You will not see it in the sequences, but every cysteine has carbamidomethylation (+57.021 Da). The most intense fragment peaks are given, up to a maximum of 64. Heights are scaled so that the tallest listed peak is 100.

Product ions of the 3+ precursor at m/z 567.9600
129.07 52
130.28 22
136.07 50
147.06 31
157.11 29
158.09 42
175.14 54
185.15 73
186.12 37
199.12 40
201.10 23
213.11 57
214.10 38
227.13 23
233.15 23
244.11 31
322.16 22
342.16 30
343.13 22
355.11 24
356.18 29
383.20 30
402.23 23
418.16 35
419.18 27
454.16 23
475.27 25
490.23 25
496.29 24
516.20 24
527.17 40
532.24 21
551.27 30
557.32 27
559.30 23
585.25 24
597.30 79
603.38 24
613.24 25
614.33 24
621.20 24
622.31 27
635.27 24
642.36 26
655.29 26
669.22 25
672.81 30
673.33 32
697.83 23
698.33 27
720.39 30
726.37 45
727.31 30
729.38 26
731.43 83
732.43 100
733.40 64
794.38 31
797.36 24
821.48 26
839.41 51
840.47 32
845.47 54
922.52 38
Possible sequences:
#1 ILQTEMM(+15.99)IETLAHR - 60%
#2 ILQTEM(+15.99)MIETLAHR - 40%
The peaks do not settle the modification site.
Neutral mass: 1700.858 Da
Fragment assignments (top candidate): 175.14 = y1, 199.12 = a2, 227.13 = b2, 355.11 = b3, 383.20 = y3, 496.29 = y4, 557.32 = a5, 559.30 = y9++, 585.25 = b5, 597.30 = y5, 698.33 = b6-H2O, 726.37 = y6, 839.41 = y7, 840.47 = y7 M+1

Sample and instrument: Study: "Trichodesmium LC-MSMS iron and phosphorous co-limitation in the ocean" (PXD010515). Species: Trichodesmium erythraeum IMS101. Recorded for this sample: strain: IMS101. The peptides come from proteins digested with trypsin. Acquired on Orbitrap Fusion. Fragments were measured at unit resolution, so match them within 0.5 m/z.